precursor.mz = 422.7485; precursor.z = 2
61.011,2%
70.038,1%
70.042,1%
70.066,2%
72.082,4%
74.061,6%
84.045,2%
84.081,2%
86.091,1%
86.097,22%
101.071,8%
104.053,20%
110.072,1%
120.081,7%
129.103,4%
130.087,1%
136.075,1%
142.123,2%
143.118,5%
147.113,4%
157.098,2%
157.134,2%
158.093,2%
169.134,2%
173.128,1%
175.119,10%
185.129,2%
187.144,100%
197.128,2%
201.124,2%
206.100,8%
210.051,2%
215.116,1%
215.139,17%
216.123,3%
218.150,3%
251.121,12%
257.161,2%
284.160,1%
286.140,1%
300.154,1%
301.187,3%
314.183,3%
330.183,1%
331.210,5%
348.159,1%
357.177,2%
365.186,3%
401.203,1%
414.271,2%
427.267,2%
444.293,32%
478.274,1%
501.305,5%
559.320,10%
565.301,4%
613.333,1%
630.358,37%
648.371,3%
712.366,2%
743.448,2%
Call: TLADLGVR 0.99
Modified residues: none
Chemical formula: C36H65N11O12
Calculated mass: 843.4814 Da
Error: +1.2 ppm
Explained intensity: 69%
From protein: NADH dehydrogenase [ubiquinone] 1 alpha subcomplex subunit 9, mitochondrial (nduf-9, Q9N3H3)
Protein positions: 360-367
Taxon: Caenorhabditis elegans
Peaks accounted for:
61.011,2% [?]
70.038,1% [?]
70.042,1% [?]
70.066,2% [?]
72.082,4% [immonium V]
74.061,6% [a1]
84.045,2% [?]
84.081,2% [?]
86.091,1% [?]
86.097,22% [immonium L/I]
101.071,8% [?]
104.053,20% [?]
110.072,1% [?]
120.081,7% [?]
129.103,4% [int. GV-CO]
130.087,1% [?]
136.075,1% [?]
142.123,2% [?]
143.118,5% [?]
147.113,4% [?]
157.098,2% [int. GV]
157.134,2% [int. LA-CO]
158.093,2% [y1-NH3]
169.134,2% [?]
173.128,1% [?]
175.119,10% [y1]
185.129,2% [int. LA]
187.144,100% [a2]
197.128,2% [b2-H2O]
201.124,2% [?]
206.100,8% [?]
210.051,2% [?]
215.116,1% [?]
215.139,17% [b2]
216.123,3% [?]
218.150,3% [?]
251.121,12% [?]
257.161,2% [y2-NH3]
284.160,1% [?]
286.140,1% [int. DLG]
300.154,1% [int. LAD]
301.187,3% [?]
314.183,3% [y3-NH3]
330.183,1% [?]
331.210,5% [y3]
348.159,1% [?]
357.177,2% [int. ADLG]
365.186,3% [?]
401.203,1% [b4]
414.271,2% [?]
427.267,2% [y4-NH3]
444.293,32% [y4]
478.274,1% [?]
501.305,5% [?]
559.320,10% [y5]
565.301,4% [?]
613.333,1% [y6-NH3]
630.358,37% [y6]
648.371,3% [?]
712.366,2% [?]
743.448,2% [y7]

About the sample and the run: Species listed for the study: Caenorhabditis elegans and Homo sapiens. Digestion of the proteins employed trypsin. Instrument = Q Exactive HF; fragmentation = HCD.